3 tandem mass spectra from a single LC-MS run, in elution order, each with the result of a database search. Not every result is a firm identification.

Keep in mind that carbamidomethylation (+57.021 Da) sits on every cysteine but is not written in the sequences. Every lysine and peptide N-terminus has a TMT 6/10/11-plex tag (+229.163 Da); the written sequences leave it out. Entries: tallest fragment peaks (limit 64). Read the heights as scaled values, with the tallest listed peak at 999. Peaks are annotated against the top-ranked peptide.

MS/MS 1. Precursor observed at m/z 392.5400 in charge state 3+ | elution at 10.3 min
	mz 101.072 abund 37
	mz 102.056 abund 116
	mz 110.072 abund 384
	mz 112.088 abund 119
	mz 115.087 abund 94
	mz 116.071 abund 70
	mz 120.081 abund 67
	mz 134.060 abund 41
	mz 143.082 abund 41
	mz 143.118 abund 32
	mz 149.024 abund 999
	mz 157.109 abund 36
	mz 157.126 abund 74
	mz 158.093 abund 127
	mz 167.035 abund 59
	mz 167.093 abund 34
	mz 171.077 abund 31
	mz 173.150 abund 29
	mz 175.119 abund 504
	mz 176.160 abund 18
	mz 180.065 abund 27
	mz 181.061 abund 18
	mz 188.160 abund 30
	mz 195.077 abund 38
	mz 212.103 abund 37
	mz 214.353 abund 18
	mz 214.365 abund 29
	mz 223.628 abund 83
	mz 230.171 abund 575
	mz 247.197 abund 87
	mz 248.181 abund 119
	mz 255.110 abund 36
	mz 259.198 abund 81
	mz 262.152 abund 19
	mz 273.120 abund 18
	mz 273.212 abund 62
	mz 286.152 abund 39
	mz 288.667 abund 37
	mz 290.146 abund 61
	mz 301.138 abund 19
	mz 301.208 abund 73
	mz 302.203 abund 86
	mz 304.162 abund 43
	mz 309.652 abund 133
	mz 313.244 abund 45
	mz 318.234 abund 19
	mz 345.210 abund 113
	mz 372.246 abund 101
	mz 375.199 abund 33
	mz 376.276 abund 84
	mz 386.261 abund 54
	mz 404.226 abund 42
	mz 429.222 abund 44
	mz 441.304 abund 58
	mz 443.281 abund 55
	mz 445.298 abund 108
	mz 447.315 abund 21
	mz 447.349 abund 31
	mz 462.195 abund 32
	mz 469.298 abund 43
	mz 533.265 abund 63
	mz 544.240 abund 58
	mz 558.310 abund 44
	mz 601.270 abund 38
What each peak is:
175.12: y1
290.15: y2
223.63: y3(2+)
309.65: y5(2+)
301.21: b1
372.25: b2
443.28: b3
558.31: b4
157.11: y1-18
158.09: y1-17
273.12: y2-17
429.22: y3-17
601.27: y5-17
301.14: y5-17(2+)
273.21: a1
112.09: R-17 immonium
230.17: cleaved tag
Peptide call: AAADGDRDR, strong
Mods: only the fixed ones
Chemical formula: C43[13C]4H79N16[15N]O18
Mass error: +7.5 ppm
Taxon: Mus musculus

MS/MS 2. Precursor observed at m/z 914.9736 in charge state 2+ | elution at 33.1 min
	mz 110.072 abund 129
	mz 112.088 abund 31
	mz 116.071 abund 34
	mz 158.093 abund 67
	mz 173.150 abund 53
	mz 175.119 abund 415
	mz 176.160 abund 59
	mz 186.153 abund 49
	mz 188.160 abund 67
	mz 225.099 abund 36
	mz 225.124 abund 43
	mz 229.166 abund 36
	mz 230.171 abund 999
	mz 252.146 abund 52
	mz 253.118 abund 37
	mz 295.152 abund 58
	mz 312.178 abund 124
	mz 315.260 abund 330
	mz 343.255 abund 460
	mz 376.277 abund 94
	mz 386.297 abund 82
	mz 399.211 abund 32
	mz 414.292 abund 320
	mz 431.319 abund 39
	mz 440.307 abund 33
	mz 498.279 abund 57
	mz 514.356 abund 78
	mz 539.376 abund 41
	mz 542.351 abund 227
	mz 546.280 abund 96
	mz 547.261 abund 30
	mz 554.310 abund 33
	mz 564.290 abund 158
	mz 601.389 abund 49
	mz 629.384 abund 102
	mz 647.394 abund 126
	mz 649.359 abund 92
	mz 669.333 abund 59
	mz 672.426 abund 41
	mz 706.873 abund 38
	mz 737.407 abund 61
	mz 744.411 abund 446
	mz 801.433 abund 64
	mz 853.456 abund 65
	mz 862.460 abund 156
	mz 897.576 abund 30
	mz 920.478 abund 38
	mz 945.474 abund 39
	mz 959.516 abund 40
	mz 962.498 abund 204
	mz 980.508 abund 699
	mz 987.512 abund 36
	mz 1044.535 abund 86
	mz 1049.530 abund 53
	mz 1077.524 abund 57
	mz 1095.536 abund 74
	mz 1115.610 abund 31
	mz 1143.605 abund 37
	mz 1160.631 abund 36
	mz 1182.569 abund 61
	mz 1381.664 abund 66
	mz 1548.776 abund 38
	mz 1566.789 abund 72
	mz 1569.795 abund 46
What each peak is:
175.12: y1
312.18: y2
399.21: y3
498.28: y4
343.26: b1
414.29: b2
542.35: b3
158.09: y1-17
295.15: y2-17
737.41: y7-64
980.51: y9-64
315.26: a1
386.30: a2
514.36: a3
110.07: H immonium
112.09: R-17 immonium
230.17: cleaved tag
Peptide call: LAQENGWGVM[Oxidation]VSHR, moderate

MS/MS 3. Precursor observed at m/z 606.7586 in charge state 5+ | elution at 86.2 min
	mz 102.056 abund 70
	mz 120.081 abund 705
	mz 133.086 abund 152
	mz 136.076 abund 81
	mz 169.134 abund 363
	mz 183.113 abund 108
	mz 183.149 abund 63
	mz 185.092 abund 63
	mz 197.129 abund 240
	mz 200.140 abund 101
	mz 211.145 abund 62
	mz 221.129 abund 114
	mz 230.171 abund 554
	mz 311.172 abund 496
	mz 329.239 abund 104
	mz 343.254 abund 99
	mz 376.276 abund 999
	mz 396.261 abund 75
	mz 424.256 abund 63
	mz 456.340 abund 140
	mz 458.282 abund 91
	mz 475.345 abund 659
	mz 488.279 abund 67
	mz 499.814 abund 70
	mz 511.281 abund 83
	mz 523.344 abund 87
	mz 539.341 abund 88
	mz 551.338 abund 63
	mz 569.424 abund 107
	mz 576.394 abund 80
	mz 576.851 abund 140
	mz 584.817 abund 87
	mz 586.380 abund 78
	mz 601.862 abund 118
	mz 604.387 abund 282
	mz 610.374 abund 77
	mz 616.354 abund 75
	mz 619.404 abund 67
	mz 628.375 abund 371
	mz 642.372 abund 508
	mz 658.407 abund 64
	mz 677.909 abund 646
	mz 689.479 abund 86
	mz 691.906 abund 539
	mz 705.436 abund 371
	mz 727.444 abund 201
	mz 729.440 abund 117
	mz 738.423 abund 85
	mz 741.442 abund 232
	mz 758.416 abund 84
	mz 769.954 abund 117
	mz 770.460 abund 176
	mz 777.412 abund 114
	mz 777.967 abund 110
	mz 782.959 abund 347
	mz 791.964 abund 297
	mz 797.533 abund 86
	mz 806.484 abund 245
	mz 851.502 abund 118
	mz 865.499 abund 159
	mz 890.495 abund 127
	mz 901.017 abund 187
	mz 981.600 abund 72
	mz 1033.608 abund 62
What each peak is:
376.28: y1
475.35: y2
604.39: y3
705.44: y4
806.48: y5
1033.61: y7
329.24: b1
458.28: b2
616.35: b4
729.44: b5
499.81: b7(2+)
576.85: b9(2+)
642.37: b10(2+)
691.91: b11(2+)
741.44: b12(2+)
791.96: b13(2+)
865.50: b14(2+)
901.02: b15(2+)
586.38: y3-18
981.60: b7-17
539.34: b8-18(2+)
782.96: b13-18(2+)
169.13: int. PV-28
197.13: int. PV
311.17: int. PVN
424.26: int. PVNI
102.06: E immonium
120.08: F immonium
230.17: cleaved tag
Peptide call: VETGILRPGMVVTFAPVNITTEVK, very strong
Mods: only the fixed ones
Chemical formula: C132[13C]8H235N31[15N]2O38S
Mass error: +5.5 ppm
Taxon: Mus musculus

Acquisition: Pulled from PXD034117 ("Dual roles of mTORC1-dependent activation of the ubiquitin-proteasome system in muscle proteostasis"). The sample comes from Mus musculus. The proteins were cleaved with trypsin. The instrument was Q Exactive HF.